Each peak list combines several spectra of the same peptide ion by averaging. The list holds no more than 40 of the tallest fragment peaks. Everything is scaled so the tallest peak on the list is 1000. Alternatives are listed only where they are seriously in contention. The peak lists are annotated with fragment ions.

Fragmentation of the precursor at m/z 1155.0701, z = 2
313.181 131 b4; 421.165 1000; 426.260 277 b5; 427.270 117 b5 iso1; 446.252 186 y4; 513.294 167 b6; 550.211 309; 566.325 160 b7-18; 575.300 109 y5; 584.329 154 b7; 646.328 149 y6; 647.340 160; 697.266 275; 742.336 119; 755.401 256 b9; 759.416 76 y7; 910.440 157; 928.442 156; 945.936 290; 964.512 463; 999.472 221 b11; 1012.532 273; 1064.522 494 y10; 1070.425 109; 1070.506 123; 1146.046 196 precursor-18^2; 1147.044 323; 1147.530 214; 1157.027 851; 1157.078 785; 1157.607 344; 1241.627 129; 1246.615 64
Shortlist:
#1 AVAAISAGNDEFVGTM[Oxidation]IAEAIDK: confident, 99%
Molecular formula: C99H161N25O36S
Calculated mass: 2308.1257 Da
Backbone bonds with an ion: 11 of 22
Order taken from the database: A1-A4, G8-N9, D10-E11, F12-V13, G14-M16, A20-K23

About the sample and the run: Species of origin: Zea mays. Fragmentation: CID.